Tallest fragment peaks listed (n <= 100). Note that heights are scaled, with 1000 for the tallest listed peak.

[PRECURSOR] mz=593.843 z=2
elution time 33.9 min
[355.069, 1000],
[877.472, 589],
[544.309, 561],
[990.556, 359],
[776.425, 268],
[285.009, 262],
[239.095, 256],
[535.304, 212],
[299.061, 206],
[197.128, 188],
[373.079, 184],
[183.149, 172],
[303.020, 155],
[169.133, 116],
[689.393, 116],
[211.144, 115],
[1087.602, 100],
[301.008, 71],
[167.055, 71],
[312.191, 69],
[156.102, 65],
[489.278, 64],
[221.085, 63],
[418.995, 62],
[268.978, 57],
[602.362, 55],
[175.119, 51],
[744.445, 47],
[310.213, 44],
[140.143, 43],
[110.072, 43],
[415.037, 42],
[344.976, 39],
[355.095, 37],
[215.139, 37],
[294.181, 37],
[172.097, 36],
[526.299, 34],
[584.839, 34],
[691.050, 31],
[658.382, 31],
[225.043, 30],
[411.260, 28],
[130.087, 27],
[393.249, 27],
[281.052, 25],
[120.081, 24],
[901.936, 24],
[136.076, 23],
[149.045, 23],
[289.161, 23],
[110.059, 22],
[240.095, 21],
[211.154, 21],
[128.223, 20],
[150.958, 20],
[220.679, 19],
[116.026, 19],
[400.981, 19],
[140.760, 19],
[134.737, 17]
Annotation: 169.133 is a2; 175.119 is y1; 183.149 is int. PL-CO; 197.128 is b2; 211.144 is int. PL; 215.139 is int. LT; 289.161 is y2; 294.181 is int. PLT-H2O; 310.213 is b3; 312.191 is int. PLT; 393.249 is b4-H2O; 411.260 is b4; 489.278 is y3; 535.304 is y9-H2O²⁺; 544.309 is y9²⁺; 584.839 is prec-H2O²⁺; 602.362 is y4; 689.393 is y5; 776.425 is y6; 877.472 is y7; 990.556 is y8; 1087.602 is y9
Matches:
* VPLTSSLK[Lactyl]NR (90%)
Modified residues: lactylation on K8 | Chemical formula: C51H91N15O17 | Calculated mass: 1185.6717 Da | Explained intensity: 50% | Bonds covered: 9 of 9 | Residues the ladder does not order: none

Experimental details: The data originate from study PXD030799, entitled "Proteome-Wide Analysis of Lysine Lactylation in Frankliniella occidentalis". The analysed material came from Frankliniella sp. BIOUG14947-G11. Conditions of this sample: material: whole insect; extract: anti-lactyllysine immunoaffinity enrichment. Digestion of the proteins employed trypsin. Spectra were acquired by HCD fragmentation; the instrument was Q Exactive HF.